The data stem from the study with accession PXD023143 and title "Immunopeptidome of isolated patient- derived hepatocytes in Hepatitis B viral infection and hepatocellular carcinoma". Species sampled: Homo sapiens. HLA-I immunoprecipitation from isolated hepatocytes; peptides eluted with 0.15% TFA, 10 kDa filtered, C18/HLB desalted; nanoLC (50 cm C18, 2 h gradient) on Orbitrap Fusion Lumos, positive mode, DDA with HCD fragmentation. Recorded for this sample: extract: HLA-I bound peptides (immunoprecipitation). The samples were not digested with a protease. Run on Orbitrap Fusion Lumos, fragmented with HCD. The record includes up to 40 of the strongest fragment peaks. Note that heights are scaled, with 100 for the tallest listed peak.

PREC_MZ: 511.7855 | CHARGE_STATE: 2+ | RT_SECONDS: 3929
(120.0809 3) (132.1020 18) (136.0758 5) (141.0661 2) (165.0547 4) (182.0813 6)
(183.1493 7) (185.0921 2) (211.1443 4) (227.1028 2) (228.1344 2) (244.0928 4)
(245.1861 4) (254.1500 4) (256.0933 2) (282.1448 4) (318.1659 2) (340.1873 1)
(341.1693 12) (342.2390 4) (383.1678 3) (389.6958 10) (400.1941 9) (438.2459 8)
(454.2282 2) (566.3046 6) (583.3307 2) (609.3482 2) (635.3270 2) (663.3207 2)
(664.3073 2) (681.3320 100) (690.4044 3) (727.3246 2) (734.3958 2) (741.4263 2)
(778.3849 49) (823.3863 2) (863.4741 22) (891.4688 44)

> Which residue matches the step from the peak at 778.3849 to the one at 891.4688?
The match is leucine or isoleucine (L/I): gap 113.0839, residue mass 113.0841.

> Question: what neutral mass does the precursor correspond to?
1021.556 Da; that is (m/z − 1.00728) times 2.

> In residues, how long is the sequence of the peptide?
9 residues in total.

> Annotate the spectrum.
132.1020 y1, 183.1493 int PL-CO, 211.1443 int PL, 244.0928 int QD, 245.1861 y2, 254.1500 a3, 282.1448 b3, 341.1693 b6 2+, 342.2390 y3, 389.6958 b7 2+, 400.1941 int RQD, 438.2459 b4, 454.2282 int QDPL, 566.3046 b5, 663.3207 b6-H2O, 664.3073 b6-NH3, 681.3320 b6, 741.4263 y6, 778.3849 b7, 863.4741 a8, 891.4688 b8

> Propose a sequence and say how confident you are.
[Gln->pyro-Glu]-QAVRQDPLL 0.99